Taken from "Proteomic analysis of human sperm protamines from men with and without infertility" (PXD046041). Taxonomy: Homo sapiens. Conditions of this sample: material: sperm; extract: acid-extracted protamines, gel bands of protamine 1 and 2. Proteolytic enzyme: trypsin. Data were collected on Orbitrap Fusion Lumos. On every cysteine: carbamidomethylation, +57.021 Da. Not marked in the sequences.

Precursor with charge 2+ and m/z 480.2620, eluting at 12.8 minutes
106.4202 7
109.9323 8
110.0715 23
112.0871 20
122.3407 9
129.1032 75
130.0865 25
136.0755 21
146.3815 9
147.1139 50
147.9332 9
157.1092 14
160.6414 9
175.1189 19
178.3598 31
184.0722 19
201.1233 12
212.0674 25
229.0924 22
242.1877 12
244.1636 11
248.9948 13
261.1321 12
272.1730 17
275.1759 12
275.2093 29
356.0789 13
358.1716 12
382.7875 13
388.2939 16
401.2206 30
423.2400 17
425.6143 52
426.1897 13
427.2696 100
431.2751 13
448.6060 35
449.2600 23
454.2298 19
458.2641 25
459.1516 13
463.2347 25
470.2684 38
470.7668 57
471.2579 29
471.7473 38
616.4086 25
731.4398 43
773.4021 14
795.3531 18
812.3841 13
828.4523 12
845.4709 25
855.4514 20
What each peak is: 129.1032 -> y1-18, 130.0865 -> y1-17, 147.1139 -> y1, 212.0674 -> b2-17, 229.0924 -> b2, 275.2093 -> y2, 388.2939 -> y3, 423.2400 -> y7^2+, 459.1516 -> b4, 471.2579 -> parent-18^2+, 471.7473 -> parent-17^2+, 616.4086 -> y5, 731.4398 -> y6, 828.4523 -> y7-17, 845.4709 -> y7
First choice: NNDDILKK
Certainty: near certain, 99%
Mods: none | Formula: C40H70N12O15 | Monoisotopic mass: 958.5084 Da | Precursor mass error: +1.1 ppm | Intensity explained: 35% | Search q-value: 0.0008 | Protein: Sperm equatorial segment protein 1 (SPESP1, Q6UW49) | Protein positions: 222-229 | Organism: Homo sapiens | Order not fixed by the main ion series: none